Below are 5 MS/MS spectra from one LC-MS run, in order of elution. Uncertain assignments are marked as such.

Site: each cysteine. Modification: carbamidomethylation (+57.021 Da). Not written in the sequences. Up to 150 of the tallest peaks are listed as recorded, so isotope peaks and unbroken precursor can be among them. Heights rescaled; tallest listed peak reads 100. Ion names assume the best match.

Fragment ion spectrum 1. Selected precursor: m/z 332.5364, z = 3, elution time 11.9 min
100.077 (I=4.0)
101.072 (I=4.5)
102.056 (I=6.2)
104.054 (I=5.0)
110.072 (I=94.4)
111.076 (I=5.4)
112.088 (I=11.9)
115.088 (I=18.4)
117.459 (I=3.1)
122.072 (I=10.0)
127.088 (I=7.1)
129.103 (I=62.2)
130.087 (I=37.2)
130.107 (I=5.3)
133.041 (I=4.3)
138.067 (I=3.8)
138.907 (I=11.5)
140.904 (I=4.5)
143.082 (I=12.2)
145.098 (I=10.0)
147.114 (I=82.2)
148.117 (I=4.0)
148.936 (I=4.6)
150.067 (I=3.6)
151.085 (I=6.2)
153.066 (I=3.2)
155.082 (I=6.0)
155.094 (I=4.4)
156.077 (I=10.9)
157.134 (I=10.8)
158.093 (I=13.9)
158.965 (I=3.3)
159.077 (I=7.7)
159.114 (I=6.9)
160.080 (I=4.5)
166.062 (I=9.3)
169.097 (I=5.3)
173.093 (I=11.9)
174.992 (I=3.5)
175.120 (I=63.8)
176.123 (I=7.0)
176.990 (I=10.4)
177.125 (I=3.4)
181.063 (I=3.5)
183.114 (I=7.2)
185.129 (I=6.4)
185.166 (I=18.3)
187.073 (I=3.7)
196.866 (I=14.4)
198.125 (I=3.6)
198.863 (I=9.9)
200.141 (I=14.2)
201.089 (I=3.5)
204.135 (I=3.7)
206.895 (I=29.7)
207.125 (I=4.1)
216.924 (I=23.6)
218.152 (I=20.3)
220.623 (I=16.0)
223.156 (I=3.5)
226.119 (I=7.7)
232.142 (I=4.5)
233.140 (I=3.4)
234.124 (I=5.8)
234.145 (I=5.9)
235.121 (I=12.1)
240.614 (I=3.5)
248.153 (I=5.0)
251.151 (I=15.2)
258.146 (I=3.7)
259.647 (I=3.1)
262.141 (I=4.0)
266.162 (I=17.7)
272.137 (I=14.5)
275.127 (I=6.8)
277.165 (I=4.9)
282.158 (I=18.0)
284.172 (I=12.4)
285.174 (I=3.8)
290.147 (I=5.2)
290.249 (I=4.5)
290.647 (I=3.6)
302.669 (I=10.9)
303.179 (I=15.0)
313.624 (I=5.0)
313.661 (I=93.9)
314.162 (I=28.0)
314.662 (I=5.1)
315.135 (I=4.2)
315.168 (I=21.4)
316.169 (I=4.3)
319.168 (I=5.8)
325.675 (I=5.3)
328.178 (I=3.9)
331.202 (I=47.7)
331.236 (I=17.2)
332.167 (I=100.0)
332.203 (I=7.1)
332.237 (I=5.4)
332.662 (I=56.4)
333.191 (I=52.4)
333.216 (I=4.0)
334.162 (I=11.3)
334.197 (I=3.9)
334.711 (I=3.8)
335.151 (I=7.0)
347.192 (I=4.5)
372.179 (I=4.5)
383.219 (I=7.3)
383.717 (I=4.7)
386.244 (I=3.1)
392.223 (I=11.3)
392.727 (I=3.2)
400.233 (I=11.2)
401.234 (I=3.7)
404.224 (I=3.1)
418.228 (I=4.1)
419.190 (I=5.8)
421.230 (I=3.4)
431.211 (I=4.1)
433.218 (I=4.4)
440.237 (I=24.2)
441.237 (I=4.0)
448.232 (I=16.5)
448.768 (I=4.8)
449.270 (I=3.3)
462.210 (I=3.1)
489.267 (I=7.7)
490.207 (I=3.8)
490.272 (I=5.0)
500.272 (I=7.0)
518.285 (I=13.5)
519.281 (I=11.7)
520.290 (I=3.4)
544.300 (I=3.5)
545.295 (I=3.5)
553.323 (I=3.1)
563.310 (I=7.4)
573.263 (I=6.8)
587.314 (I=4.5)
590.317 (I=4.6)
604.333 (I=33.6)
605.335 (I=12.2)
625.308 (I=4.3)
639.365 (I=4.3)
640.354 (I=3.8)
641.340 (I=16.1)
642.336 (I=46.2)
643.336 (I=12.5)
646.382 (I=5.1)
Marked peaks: 110.072: immonium H | 111.076: immonium H iso1 | 129.103: y1-H2O | 130.087: y1-NH3 | 130.107: y1-H2O iso1 | 147.114: y1 | 148.117: y1 iso1 | 185.166: a2 | 259.647: y4++ | 266.162: y2-H2O | 284.172: y2 | 285.174: y2 iso1 | 372.179: int. PHH | 392.223: y6++ | 392.727: y6++ iso1 | 421.230: y3 | 448.768: y7++ | 449.270: y7++ iso1 | 500.272: y4-H2O | 518.285: y4 | 646.382: y5
Rank 1: VLHKPHHK
How sure: 98%
Next best: nothing close
Chemical formula: C46H74N16O9 | Calculated mass: 994.5825 Da | Share of listed intensity explained: 22% | Protein match: Delta(7)-sterol 5(6)-desaturase ERG3 (ERG3, Q59VG6)

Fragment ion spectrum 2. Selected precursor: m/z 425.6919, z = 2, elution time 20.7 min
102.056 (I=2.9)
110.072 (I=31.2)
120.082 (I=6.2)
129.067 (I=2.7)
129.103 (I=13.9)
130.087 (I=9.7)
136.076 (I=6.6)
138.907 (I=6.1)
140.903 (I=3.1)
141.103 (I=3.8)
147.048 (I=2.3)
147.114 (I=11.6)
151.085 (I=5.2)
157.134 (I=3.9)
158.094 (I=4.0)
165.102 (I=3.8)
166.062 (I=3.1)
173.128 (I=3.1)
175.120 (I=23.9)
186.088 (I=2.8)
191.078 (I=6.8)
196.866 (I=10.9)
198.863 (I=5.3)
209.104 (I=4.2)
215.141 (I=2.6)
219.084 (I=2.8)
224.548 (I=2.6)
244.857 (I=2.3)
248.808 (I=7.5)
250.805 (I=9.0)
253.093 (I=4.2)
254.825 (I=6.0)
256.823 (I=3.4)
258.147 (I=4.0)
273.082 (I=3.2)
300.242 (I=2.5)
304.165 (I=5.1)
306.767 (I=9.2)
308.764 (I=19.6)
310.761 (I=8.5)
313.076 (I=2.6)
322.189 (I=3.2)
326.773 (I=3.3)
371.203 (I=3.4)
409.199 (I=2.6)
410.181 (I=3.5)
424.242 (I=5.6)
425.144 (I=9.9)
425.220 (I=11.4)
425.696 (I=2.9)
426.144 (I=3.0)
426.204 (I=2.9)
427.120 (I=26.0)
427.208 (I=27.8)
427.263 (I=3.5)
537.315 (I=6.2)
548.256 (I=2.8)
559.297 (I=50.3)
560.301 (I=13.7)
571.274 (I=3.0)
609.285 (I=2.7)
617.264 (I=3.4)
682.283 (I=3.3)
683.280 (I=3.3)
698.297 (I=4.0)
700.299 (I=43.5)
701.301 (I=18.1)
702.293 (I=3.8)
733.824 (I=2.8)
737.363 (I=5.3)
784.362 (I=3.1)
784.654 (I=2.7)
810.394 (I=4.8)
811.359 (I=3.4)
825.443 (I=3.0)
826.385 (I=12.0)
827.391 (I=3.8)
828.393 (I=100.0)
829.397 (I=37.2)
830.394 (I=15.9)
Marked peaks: -
Rank 1: no reliable match

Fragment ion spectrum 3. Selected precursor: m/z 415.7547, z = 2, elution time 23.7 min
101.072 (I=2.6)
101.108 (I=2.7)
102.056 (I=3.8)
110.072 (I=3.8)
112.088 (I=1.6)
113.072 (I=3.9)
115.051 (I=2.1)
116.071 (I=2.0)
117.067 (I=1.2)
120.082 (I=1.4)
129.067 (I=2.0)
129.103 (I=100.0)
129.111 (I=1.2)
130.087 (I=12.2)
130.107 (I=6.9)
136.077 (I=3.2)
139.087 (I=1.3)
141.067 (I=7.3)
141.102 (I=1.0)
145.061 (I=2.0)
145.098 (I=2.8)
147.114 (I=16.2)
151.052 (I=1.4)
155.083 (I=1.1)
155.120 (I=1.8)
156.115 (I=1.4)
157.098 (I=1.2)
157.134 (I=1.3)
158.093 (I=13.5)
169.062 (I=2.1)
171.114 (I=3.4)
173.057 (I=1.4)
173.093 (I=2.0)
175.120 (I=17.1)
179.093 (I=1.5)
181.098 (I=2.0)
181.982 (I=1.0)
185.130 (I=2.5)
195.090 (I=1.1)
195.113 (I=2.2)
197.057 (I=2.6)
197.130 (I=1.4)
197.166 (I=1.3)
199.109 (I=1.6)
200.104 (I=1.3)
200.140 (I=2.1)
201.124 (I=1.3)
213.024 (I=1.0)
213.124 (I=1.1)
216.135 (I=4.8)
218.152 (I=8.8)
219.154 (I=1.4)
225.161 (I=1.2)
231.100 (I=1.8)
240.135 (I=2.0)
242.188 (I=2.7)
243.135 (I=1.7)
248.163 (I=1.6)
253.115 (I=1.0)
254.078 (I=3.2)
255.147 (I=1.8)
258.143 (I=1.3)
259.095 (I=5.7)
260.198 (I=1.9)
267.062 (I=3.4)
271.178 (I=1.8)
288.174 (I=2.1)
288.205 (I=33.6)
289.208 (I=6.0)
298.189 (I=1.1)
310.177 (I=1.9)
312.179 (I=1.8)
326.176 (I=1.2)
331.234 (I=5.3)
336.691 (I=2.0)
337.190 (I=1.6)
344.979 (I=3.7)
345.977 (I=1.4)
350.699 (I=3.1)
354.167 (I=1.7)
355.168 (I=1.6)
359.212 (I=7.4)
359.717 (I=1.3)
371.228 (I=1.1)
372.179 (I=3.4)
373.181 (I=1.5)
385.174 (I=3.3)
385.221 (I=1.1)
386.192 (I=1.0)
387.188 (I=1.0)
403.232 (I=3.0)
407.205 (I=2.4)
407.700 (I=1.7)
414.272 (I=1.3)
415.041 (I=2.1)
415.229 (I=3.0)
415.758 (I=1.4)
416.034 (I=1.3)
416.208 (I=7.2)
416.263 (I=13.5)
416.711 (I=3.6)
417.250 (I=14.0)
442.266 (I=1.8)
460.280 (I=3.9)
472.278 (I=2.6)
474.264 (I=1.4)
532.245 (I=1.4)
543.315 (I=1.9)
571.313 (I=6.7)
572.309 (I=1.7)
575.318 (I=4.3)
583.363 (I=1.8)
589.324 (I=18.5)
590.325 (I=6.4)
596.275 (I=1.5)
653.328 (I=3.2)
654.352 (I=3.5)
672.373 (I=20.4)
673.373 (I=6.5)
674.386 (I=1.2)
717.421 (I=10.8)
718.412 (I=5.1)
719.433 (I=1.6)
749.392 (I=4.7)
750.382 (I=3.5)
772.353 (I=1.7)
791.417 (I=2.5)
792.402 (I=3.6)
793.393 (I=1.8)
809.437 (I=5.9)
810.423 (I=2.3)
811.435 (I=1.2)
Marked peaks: 101.108: immonium K | 102.056: immonium E | 129.103: y1-H2O | 130.087: y1-NH3 | 130.107: y1-H2O iso1 | 147.114: y1 | 200.140: y2-H2O | 201.124: y2-NH3 | 218.152: y2 | 219.154: y2 iso1 | 225.161: b2-NH3 | 242.188: b2 | 331.234: y3 | 350.699: y6-NH3++ | 354.167: int. EEL-H2O | 359.212: y6++ | 371.228: b3 | 372.179: int. EEL | 373.181: int. EEL iso1 | 387.188: int. KEE | 415.758: prec++ | 442.266: y4-H2O | 460.280: y4 | 571.313: y5-H2O | 589.324: y5 | 590.325: y5 iso1 | 717.421: y6
Rank 1: LKEELAK
How sure: 90%
Next best: nothing close
Chemical formula: C37H67N9O12 | Calculated mass: 829.4909 Da | Share of listed intensity explained: 40%

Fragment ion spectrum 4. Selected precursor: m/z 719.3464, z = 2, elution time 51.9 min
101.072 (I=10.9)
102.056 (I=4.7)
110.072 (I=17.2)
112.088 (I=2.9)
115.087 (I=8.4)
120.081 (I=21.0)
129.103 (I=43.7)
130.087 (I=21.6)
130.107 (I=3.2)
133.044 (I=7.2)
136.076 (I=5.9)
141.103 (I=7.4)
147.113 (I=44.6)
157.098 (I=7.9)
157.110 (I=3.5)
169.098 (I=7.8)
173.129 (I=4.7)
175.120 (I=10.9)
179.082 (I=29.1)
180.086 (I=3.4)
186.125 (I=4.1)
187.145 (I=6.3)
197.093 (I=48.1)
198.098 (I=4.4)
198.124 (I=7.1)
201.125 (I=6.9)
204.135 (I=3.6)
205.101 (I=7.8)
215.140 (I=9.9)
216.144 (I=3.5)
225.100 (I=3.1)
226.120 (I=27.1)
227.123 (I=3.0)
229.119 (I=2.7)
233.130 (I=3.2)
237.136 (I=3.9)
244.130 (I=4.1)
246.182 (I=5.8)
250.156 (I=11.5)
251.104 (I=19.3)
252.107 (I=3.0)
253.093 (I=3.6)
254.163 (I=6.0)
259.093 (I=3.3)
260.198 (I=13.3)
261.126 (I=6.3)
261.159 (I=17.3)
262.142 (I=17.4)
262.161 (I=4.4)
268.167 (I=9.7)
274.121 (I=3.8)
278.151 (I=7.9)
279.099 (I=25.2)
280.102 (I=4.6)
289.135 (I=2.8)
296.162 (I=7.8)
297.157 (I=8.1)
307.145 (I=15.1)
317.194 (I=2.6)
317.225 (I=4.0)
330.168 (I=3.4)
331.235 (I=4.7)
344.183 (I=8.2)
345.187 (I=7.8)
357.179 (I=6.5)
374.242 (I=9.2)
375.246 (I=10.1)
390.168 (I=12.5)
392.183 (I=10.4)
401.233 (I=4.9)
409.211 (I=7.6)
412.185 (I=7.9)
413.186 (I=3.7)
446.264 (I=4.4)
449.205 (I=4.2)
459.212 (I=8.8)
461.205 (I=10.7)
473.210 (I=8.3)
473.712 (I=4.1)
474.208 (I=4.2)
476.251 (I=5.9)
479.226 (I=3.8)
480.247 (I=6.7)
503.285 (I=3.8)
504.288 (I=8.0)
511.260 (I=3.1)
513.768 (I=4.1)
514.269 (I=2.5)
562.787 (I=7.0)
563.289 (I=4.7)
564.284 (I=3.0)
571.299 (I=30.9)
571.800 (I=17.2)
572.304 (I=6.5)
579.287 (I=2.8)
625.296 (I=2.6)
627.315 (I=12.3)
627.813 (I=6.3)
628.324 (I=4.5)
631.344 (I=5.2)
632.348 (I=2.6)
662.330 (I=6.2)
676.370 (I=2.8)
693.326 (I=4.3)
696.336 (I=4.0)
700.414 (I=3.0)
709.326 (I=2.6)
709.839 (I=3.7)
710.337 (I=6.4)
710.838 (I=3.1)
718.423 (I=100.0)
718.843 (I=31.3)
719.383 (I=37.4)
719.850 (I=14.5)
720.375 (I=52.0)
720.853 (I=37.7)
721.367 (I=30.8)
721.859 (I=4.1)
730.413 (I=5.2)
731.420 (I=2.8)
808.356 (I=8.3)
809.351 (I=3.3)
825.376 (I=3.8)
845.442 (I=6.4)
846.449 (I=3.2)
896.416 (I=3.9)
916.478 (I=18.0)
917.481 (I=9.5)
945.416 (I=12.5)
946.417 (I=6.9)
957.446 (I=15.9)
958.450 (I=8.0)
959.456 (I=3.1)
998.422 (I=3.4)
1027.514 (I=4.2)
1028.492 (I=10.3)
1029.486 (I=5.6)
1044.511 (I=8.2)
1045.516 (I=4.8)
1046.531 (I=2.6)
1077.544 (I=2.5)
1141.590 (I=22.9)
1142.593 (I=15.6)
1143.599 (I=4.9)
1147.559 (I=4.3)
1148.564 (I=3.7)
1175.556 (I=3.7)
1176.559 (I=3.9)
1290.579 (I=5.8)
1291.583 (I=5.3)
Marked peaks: 102.056: immonium E | 112.088: immonium R-NH3 | 120.081: immonium F | 129.103: y1-H2O | 130.087: y1-NH3 | 130.107: y1-H2O iso1 | 147.113: y1 | 237.136: b2-NH3 | 244.130: y2-H2O | 254.163: b2 | 262.142: y2 | 392.183: y3-NH3 | 401.233: b3 | 409.211: y3 | 461.205: y8-H2O++ | 479.226: b8++ | 480.247: y4 | 709.326: y6 | 709.839: prec-H2O++ | 710.337: prec-NH3++ | 710.838: prec-NH3++ iso1 | 718.843: prec++ | 957.446: b8 | 958.450: b8 iso1 | 959.456: b8 iso2 | 1028.492: b9 | 1029.486: b9 iso1 | 1147.559: a10 | 1148.564: a10 iso1 | 1175.556: b10 | 1176.559: b10 iso1 | 1290.579: b11 | 1291.583: b11 iso1
Rank 1: RPFPETNDAFDK picked at isotope +1
How sure: 80%
Next best: another sequence or form (confidence 20%)

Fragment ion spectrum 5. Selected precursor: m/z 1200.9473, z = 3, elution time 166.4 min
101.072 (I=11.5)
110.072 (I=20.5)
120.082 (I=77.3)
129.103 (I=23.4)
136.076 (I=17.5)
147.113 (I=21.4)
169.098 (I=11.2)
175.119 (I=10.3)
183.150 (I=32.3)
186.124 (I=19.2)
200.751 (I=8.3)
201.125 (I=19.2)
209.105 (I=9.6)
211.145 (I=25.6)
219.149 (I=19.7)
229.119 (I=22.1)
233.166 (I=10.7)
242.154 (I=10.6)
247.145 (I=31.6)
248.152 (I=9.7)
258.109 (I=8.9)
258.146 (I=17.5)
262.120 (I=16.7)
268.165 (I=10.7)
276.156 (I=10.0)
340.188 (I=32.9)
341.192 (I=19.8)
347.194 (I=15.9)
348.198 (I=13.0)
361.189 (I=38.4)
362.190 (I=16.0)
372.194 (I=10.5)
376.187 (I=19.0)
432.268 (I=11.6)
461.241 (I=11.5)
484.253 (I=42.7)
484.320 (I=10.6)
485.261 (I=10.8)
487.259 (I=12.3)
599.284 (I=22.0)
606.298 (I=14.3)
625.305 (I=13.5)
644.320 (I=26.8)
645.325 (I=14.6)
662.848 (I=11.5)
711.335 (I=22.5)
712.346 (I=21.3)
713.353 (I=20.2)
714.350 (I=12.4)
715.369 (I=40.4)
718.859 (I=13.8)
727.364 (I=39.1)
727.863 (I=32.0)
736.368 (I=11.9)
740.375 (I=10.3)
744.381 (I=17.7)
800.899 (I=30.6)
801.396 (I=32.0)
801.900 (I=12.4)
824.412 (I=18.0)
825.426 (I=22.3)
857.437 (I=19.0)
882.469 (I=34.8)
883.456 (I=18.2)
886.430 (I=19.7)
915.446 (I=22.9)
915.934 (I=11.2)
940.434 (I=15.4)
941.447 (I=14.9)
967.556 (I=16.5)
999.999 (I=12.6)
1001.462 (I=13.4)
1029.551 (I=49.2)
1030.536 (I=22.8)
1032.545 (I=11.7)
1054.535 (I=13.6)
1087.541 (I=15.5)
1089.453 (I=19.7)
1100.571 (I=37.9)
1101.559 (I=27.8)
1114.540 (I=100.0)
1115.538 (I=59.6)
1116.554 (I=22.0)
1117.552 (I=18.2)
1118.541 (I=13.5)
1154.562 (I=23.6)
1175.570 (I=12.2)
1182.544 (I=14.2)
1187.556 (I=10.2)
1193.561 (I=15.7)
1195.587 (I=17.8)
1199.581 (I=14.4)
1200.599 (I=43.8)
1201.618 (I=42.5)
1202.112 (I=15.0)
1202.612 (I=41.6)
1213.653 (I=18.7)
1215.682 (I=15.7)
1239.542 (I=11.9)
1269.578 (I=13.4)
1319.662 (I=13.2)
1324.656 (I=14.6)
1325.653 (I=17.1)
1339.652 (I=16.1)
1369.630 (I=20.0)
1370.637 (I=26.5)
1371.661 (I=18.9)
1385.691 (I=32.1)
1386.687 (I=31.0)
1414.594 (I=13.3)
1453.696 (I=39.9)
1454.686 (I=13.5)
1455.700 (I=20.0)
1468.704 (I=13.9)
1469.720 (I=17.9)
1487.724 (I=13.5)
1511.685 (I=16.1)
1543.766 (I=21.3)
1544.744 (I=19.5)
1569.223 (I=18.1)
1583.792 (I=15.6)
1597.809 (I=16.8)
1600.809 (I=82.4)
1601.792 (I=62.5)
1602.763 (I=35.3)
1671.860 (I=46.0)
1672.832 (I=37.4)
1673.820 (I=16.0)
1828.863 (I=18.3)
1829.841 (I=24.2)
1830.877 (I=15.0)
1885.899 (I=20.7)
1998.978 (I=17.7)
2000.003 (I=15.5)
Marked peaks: -
Rank 1: unassigned

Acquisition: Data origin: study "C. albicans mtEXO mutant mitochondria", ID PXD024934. In terms of species, the sample is from Candida albicans. Sample conditions: material: isolated mitochondria; extract: FASP trypsin digest. The proteins underwent trypsin digestion. How were the spectra acquired? On LTQ Orbitrap Elite, using HCD.